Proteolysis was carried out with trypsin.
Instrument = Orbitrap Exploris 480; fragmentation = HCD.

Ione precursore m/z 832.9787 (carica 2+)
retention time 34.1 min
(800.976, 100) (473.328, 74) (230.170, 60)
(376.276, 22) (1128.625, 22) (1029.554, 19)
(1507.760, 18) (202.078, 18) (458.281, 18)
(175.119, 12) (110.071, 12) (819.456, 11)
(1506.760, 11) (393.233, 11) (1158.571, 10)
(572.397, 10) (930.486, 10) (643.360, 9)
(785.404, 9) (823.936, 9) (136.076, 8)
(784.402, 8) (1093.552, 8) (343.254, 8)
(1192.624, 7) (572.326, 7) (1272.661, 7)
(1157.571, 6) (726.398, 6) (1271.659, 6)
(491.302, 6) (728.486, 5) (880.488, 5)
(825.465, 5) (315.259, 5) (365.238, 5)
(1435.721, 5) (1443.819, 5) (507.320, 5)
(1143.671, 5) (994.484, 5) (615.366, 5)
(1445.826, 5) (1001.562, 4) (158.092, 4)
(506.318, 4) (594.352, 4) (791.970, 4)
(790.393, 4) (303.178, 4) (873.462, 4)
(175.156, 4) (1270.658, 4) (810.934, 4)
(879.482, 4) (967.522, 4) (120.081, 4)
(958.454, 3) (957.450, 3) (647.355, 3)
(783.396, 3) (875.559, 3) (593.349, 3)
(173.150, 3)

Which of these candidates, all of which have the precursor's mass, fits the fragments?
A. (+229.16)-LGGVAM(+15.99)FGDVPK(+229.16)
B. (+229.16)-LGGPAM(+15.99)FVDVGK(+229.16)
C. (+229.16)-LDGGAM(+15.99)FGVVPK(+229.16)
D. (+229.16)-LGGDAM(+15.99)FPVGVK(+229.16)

The answer is C. Totals of matched b and y ions: 6 for A, 2 for B, 13 for C and 7 for D.

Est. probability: 99%
Matched peaks:
y1	376.28
y2	473.33
y3	572.40
y5	728.49
y6	875.56
b1	343.25
b2	458.28
b4	572.33
b5	643.36
b6	790.39
b8	994.48
b9	1093.55
b10	1192.62
y10-CH4SO	1143.67
b6-CH4SO	726.40
b7-CH4SO	873.46
b8-CH4SO	930.49
b9-CH4SO	1029.55
b10-CH4SO	1128.63
b11-H2O	1271.66
a1	315.26
a5	615.37
precursor-CH4SO(2+)	800.98
immonium F	120.08
tag ion	230.17
b11-H2O M+1	1272.66